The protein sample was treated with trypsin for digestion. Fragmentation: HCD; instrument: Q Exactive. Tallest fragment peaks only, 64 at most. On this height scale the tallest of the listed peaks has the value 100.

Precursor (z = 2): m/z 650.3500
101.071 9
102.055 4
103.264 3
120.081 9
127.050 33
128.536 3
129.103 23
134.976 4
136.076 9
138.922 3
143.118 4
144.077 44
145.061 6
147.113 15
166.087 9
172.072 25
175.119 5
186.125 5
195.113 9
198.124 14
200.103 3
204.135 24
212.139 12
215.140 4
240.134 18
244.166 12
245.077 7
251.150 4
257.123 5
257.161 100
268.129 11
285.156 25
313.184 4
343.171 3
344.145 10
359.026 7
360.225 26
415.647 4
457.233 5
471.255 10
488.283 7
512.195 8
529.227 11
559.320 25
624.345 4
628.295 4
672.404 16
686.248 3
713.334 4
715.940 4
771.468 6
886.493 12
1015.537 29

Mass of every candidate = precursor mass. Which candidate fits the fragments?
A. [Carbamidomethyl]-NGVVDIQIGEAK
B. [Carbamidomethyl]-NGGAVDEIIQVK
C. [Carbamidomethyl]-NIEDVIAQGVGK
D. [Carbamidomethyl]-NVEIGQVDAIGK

C, peptide [Carbamidomethyl]-NIEDVIAQGVGK.

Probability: 0.85
Ions assigned:
m/z 147.113: y1
m/z 204.135: y2
m/z 360.225: y4
m/z 488.283: y5
m/z 559.320: y6
m/z 672.404: y7
m/z 771.468: y8
m/z 886.493: y9
m/z 1015.537: y10
m/z 172.072: b1
m/z 285.156: b2
m/z 529.227: b4
m/z 628.295: b5
m/z 129.103: y1-18
m/z 186.125: y2-18
m/z 471.255: y5-17
m/z 268.129: b2-17
m/z 512.195: b4-17
m/z 144.077: a1
m/z 257.161: a2
m/z 200.103: internal AQ
m/z 245.077: internal ED
m/z 257.123: internal AQG
m/z 344.145: internal EDV
m/z 457.233: internal IEDV
m/z 101.071: imm(Q)
m/z 102.055: imm(E)